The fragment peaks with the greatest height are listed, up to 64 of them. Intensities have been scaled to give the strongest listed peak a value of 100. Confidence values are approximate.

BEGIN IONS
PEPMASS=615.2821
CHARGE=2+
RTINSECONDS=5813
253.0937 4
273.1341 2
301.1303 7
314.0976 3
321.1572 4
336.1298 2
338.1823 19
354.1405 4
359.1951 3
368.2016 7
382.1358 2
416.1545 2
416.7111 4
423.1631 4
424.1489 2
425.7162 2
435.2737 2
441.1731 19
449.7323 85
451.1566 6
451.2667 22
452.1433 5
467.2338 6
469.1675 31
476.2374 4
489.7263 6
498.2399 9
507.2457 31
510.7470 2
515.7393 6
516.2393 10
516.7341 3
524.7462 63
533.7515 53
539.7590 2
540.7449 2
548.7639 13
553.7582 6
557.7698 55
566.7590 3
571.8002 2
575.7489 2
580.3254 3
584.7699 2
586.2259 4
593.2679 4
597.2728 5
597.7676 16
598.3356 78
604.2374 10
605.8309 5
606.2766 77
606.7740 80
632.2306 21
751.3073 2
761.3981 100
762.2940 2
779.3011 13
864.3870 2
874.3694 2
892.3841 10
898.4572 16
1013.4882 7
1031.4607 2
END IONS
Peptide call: DTDHYFLRY
Confidence: confident
Elemental formula: C57H76N14O17 | Monoisotopic mass: 1228.5513 Da | Share of listed intensity explained: 83% | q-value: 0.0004 | Protein: GPI-anchor transamidase component PIGT (PIGT, Q969N2) | Protein positions: 165-173 | Measured neutral mass: 1228.550 Da | Residues the ladder does not order: none
Interpreted peaks: 338.1823 [y2], 451.2667 [y3], 598.3356 [y4], 761.3981 [y5], 898.4572 [y6], 449.7323 [y6++], 1013.4882 [y7], 507.2457 [y7++], 557.7698 [y8++], 469.1675 [b4], 632.2306 [b5], 779.3011 [b6], 892.3841 [b7], 524.7462 [b8++], 321.1572 [y2-NH3], 580.3254 [y4-H2O], 498.2399 [y7-H2O++], 548.7639 [y8-H2O++], 314.0976 [b3-H2O], 451.1566 [b4-H2O], 874.3694 [b7-H2O], 1031.4607 [b8-NH3], 515.7393 [b8-H2O++], 441.1731 [a4], 604.2374 [a5], 751.3073 [a6], 864.3870 [a7], 606.2766 [parent-H2O++], 606.7740 [parent-NH3++], 253.0937 [int. DH], 273.1341 [int. HY-CO], 301.1303 [int. HY], 336.1298 [int. TDH-H2O], 354.1405 [int. TDH], 416.1545 [int. DHY]

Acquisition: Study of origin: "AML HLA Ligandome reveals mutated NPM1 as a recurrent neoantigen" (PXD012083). In terms of species, the sample is from Homo sapiens. Recorded for this sample: material: peripheral blood mononuclear cells; clinical group: acute myeloid leukemia; extract: HLA-bound peptides (immunoprecipitation). These peptides were analyzed without prior protease digestion. Frag. method: CID.